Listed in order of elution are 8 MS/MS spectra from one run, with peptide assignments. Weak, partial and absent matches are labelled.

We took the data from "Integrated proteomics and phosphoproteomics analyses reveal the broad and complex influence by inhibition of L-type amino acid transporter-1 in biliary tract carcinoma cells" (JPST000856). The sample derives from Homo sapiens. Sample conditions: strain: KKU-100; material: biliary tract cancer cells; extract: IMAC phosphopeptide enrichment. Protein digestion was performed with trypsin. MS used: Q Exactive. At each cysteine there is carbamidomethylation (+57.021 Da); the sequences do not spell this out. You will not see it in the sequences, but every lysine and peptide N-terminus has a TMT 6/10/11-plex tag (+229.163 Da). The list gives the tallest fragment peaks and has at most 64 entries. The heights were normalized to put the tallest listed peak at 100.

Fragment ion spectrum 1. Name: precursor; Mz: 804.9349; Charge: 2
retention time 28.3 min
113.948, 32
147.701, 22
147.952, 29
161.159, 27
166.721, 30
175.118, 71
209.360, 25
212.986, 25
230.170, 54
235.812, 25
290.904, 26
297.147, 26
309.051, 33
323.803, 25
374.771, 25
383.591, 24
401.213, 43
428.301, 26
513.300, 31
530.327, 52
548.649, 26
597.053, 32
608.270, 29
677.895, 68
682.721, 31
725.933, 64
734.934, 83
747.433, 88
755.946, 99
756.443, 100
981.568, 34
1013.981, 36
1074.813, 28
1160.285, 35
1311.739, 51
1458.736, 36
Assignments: -
Call: none found
Neutral mass: 1607.855 Da

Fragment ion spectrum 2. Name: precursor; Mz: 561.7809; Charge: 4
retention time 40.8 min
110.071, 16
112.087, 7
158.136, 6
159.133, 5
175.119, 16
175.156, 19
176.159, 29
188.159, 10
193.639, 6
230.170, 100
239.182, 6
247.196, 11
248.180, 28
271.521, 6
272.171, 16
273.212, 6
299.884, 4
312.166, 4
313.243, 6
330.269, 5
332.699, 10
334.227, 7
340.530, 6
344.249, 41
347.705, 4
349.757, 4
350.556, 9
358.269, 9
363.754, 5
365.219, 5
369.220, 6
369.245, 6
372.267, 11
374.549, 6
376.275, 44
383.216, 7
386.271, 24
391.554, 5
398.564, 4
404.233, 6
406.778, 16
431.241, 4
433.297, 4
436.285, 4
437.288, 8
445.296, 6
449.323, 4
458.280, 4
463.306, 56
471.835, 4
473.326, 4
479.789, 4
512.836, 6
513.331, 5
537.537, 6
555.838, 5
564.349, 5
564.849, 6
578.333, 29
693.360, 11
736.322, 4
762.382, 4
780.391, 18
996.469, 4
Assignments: -
Call: no reliable match
Neutral mass: 2243.094 Da

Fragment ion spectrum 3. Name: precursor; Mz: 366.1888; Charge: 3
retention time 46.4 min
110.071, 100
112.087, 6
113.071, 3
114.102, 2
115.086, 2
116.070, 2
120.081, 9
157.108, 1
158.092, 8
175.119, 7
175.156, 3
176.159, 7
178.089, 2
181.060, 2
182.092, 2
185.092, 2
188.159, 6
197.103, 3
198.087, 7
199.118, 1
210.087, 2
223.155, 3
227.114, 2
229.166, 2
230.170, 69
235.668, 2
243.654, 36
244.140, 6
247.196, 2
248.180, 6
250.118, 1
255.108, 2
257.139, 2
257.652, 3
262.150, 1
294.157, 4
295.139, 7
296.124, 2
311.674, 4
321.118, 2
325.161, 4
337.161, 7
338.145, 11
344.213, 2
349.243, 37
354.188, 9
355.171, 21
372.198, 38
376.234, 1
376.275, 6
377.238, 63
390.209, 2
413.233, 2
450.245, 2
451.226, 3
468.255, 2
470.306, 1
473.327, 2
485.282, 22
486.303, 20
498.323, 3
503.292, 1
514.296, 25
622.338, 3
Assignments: -
Call: no peptide assigned
Neutral mass: 1095.545 Da

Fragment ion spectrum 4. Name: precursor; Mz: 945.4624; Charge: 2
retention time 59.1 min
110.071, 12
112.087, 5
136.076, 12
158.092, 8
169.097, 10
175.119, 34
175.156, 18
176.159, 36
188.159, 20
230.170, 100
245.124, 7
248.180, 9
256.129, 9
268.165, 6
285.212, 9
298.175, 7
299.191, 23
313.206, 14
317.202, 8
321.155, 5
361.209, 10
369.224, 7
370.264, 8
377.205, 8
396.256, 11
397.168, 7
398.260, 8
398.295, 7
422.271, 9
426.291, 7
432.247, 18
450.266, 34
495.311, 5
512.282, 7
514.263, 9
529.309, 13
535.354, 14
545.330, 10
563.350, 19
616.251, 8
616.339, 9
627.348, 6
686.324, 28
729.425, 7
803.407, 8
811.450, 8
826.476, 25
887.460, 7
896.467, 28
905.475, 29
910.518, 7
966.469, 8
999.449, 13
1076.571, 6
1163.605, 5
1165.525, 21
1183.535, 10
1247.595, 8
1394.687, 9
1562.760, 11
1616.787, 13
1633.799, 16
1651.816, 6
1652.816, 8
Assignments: 175.119 = y1 +R, 1394.687 = y11, 397.168 = b1 +S(ph), 158.092 = y1-17, 245.124 = y2-17, 398.260 = b2-98, 896.467 = prec-98(2+), 112.087 = Imm-R-17, 230.170 = intact tag
Call: S(ph)VDVLNTT(ph)PRRSR
Match confidence: 0.30
Runners-up: S(ph)VDVLNT(ph)TPRRSR (prob. 0.10); S(ph)VDVLNTTPRRS(ph)R (prob. 0.10); other (prob. 0.50)
Neutral mass: 1888.910 Da

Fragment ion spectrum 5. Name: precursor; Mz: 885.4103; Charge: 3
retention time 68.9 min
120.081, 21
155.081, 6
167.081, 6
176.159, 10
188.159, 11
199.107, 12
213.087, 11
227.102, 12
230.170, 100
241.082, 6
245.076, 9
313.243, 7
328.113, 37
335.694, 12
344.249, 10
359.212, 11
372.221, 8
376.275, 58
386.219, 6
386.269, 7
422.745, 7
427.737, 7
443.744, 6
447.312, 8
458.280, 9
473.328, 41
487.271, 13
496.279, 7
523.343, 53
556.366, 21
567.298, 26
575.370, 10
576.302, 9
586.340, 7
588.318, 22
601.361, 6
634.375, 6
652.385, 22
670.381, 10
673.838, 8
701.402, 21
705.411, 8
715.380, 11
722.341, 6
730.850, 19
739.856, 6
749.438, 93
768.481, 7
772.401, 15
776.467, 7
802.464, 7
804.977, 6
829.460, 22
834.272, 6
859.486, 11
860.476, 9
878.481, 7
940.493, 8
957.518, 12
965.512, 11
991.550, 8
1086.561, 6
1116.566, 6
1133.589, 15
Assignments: 376.275 = y1 +K, 523.343 = y2 +F, 652.385 = y3 +E, 749.438 = y4 +P, 878.481 = y5 +E, 965.512 = y6 +S, 386.269 = b1 +R, 601.361 = b3 +SQ, 634.375 = y3-18, 860.476 = y5-18, 670.381 = b4-98, 335.694 = b4-98(2+), 386.219 = b5-98(2+), 1133.589 = b8-98, 567.298 = b8-98(2+), 730.850 = b11-98(2+), 328.113 = internal-PDD, 120.081 = Imm-F, 230.170 = intact tag
Call: RSQS(ph)TTFNPDDMSEPEFK
Match confidence: 0.85
Runners-up: RSQST(ph)TFNPDDMSEPEFK (prob. 0.05); RS(ph)QSTTFNPDDMSEPEFK (prob. 0.05)
Bonds covered: 8 of 17; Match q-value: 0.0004; Neutral mass: 2653.209 Da; Order not fixed by the main ion series: S2-Q3, S4-M12

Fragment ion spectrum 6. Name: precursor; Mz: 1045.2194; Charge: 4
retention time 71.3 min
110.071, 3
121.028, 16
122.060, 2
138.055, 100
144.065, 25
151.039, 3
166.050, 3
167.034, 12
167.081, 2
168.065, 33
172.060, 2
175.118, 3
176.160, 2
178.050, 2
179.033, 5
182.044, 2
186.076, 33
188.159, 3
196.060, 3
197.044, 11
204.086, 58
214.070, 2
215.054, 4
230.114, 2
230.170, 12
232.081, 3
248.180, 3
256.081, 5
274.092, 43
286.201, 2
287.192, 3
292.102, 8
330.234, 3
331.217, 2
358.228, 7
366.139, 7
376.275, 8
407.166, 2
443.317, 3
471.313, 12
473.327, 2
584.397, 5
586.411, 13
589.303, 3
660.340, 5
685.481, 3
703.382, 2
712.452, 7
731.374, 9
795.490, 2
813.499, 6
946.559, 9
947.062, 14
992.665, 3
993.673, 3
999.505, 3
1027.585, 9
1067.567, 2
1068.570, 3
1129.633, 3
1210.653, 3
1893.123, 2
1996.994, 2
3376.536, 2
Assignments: -
Call: no confident match
Neutral mass: 4176.848 Da

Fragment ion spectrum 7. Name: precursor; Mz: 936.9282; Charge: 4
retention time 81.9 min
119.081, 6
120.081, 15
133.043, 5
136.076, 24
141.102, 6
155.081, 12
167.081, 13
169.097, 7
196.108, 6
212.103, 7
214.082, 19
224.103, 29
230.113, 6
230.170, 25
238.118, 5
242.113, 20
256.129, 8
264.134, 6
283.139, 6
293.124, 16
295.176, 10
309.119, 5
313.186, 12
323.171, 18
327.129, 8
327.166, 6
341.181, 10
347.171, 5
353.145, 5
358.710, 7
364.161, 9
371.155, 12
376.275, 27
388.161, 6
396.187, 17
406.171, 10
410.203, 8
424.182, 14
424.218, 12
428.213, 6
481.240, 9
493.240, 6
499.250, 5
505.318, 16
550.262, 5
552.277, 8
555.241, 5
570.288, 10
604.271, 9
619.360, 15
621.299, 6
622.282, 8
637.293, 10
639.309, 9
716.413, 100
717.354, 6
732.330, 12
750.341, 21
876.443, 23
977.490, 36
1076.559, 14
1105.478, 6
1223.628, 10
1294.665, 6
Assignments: -
Call: no confident match
Neutral mass: 3743.684 Da

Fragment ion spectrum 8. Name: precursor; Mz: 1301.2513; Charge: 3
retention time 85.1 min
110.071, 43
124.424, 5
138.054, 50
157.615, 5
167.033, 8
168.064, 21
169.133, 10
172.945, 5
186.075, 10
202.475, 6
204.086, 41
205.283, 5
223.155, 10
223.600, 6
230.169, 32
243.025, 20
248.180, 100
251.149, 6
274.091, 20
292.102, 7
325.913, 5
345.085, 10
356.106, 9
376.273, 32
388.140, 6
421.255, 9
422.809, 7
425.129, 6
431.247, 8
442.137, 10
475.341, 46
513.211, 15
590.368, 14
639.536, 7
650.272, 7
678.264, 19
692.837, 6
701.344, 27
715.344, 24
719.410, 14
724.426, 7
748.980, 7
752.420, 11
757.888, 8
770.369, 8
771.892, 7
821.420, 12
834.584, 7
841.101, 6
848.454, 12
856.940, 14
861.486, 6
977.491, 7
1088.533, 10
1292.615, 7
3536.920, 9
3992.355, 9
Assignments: -
Call: no confident match
Neutral mass: 3900.732 Da